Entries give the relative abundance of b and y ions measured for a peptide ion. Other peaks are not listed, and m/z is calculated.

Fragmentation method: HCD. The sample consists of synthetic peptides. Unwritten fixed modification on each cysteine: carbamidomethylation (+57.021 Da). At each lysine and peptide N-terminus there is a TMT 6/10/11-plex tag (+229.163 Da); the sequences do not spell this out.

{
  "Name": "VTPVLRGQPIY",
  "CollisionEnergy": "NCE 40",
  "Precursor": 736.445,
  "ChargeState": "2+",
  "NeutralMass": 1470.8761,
  "m_z": [329.239, 626.407, 430.286, 1042.604, 739.492, 392.218, 1143.652, 448.300, 589.366, 540.840, 527.339, 295.165, 952.614, 476.811, 182.081, 645.908, 733.399, 846.483, 945.552, 1080.673],
  "i": [100, 82, 70, 51, 31, 28, 26, 22, 22, 18, 16, 15, 10, 8, 7, 7, 7, 6, 4, 4],
  "assignment": ["b(1)", "b(4)", "b(2)", "y(9)", "b(5)", "y(3)", "y(10)", "b(6)^2", "b(9)^2", "b(8)^2", "b(3)", "y(2)", "b(7)", "b(7)^2", "y(1)", "b(10)^2", "y(6)", "y(7)", "y(8)", "b(8)"]
}

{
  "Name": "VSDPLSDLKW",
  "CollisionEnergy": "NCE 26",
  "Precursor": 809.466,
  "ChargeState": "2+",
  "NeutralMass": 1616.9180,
  "m_z": [531.298, 1087.635, 707.421, 675.439, 943.493, 329.239, 1289.694],
  "i": [100, 83, 33, 25, 25, 17, 17],
  "assignment": ["b(3)", "y(7)", "b(9)^2", "y(3)", "b(7)", "b(1)", "y(9)"]
}

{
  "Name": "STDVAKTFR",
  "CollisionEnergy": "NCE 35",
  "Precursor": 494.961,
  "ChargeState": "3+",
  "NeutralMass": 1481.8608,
  "m_z": [475.803, 533.277, 175.119, 530.824, 581.348, 654.882, 632.345, 583.840, 418.250, 423.235, 322.187, 426.269, 703.382, 317.202, 390.750, 851.530],
  "i": [100, 68, 48, 33, 24, 22, 13, 7, 5, 5, 4, 4, 4, 3, 3, 2],
  "assignment": ["y(6)^2", "b(3)", "y(1)", "b(6)^2", "b(7)^2", "b(8)^2", "b(4)", "y(8)^2", "b(2)", "y(3)", "y(2)", "y(5)^2", "b(5)", "b(1)", "y(4)^2", "y(5)"]
}

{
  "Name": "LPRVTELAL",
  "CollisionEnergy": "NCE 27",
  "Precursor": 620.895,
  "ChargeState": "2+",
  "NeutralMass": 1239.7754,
  "m_z": [555.348, 343.254, 519.829, 463.287, 898.536, 203.139, 132.102, 1038.651, 925.567, 1109.688, 316.223, 348.242, 398.766, 596.408],
  "i": [100, 39, 34, 31, 19, 15, 5, 5, 3, 3, 2, 2, 2, 1],
  "assignment": ["b(8)^2", "b(1)", "b(7)^2", "b(6)^2", "y(8)", "y(2)", "y(1)", "b(7)", "b(6)", "b(8)", "y(3)", "b(4)^2", "b(5)^2", "b(3)"]
}